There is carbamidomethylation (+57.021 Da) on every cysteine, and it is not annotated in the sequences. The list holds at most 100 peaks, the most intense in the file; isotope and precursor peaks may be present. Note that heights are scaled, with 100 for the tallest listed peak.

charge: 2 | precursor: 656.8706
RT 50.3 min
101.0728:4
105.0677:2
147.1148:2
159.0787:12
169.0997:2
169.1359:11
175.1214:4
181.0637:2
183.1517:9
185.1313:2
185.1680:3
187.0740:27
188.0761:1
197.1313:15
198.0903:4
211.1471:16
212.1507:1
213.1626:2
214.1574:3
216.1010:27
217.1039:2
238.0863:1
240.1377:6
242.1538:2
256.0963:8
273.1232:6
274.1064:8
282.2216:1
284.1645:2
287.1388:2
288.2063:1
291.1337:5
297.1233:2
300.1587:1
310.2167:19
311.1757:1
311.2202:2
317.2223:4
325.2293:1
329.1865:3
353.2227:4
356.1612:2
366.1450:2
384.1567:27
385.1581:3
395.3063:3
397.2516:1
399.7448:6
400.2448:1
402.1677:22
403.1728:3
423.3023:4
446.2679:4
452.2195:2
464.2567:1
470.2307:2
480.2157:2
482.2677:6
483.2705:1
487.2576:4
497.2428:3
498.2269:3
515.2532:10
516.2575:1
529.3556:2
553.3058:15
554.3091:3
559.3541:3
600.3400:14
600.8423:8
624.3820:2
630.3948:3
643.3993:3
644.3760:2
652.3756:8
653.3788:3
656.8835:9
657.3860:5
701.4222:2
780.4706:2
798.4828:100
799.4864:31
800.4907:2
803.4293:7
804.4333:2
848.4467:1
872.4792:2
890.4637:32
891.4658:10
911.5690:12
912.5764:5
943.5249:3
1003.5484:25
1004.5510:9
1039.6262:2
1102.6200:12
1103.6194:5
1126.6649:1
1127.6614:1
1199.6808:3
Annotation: 147.1148 -> y1 | 317.2223 -> y3 | 446.2679 -> y4 | 559.3541 -> y5 | 630.3948 -> y6 | 701.4222 -> y7 | 798.4828 -> y8 | 399.7448 -> y8++ | 911.5690 -> y9 | 1039.6262 -> y10 | 1126.6649 -> y11 | 187.0740 -> b2 | 274.1064 -> b3 | 402.1677 -> b4 | 515.2532 -> b5 | 780.4706 -> y8-H2O | 256.0963 -> b3-H2O | 384.1567 -> b4-H2O | 497.2428 -> b5-H2O | 498.2269 -> b5-NH3 | 159.0787 -> a2 | 487.2576 -> a5 | 169.0997 -> internal PA | 185.1313 -> internal AL | 198.0903 -> internal SQ-H2O | 214.1574 -> internal QI-CO | 216.1010 -> internal SQ | 240.1377 -> internal PAA | 242.1538 -> internal QI | 287.1388 -> internal ASQ | 300.1587 -> internal EAV | 311.1757 -> internal SQI-H2O | 329.1865 -> internal SQI | 353.2227 -> internal IPAA | 482.2677 -> internal PAALE | 553.3058 -> internal PAALEA | 101.0728 -> imm. Q | 188.0761 -> b2 isotope | 217.1039 -> internal SQ isotope | 385.1581 -> b4-H2O isotope | 400.2448 -> y8++ isotope | 403.1728 -> b4 isotope | 483.2705 -> internal PAALE isotope | 516.2575 -> b5 isotope | 554.3091 -> internal PAALEA isotope | 799.4864 -> y8 isotope | 800.4907 -> y8 2nd isotope | 912.5764 -> y9 isotope | 1127.6614 -> y11 isotope
Possible identities:
  DASQIPAALEAVK: 0.99
Modifications: none | Chemical formula: C57H97N15O20 | Theoretical neutral mass: 1311.7034 Da | Mass error: +17.7 ppm | Intensity explained: 58% | Cleavages seen: 10 of 12 | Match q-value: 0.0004 | From protein: Alanine--tRNA ligase (alaS, A0A1D2KAI1) | Protein positions: 864-876 | Protein's organism: Brochothrix thermosphacta | Residues whose order the peaks leave open: D1-A2, A11-V12
Looks chimeric with: LPVISCNGALIR [z=2] - 175.1214 -> y1 | 211.1471 -> b2 | 288.2063 -> y2 | 310.2167 -> b3 | 423.3023 -> b4 | 529.3556 -> y5 | 643.3993 -> y6 | 803.4293 -> y7 | 890.4637 -> y8 | 1003.5484 -> y9 | 1102.6200 -> y10 | 1199.6808 -> y11

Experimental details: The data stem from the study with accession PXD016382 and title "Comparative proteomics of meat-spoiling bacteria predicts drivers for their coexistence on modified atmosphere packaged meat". Experimental condition: material: bacterial cells; medium: meat simulation medium; time: exponential growth phase. The sample was digested using trypsin. Instrument used: Q Exactive HF-X. Fragmentation used: HCD.